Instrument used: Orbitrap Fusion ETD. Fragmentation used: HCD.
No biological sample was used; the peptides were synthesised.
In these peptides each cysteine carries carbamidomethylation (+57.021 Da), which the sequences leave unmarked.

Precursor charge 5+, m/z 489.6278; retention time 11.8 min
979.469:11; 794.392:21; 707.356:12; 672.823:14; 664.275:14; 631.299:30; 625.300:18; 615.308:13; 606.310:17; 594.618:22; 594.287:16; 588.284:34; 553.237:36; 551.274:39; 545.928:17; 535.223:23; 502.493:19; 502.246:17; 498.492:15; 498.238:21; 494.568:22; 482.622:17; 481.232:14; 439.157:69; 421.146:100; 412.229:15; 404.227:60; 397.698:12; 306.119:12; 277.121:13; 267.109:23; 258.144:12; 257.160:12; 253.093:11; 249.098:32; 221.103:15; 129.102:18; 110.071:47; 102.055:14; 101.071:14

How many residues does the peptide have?
22 amino acid residues.

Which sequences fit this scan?
EHGDPQEGLHDHLGQSTGHHQK
ID confidence: 99%

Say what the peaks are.
imm(Q)	101.07
a1	102.06
imm(H)	110.07
y1-H2O	129.10
b2-H2O	249.10
internal HD	253.09
y2-H2O	257.16
y2-NH3	258.14
b2	267.11
b3-H2O	306.12
y7^2+	397.70
y3	412.23
b4-H2O	421.15
b4	439.16
y9-H2O^2+	481.23
y13^3+	494.57
y15^3+	551.27
y16^3+	594.29
y16^3+ iso1	594.62
y5	606.31
y11^2+	615.31
b6	664.28
y12^2+	672.82
y6	707.36
y7	794.39
y9	979.47

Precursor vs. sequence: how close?
Error in ppm: +0.5 (calculated m/z 489.6275).

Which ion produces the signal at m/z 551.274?
The peak at m/z 551.274 comes from y15^3+, that is, the last 15 residues (GLHDHLGQSTGHHQK), charge 3+.

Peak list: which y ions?
y3, y5, y6, y7, y9, y11, y12, y13, y15 and y16.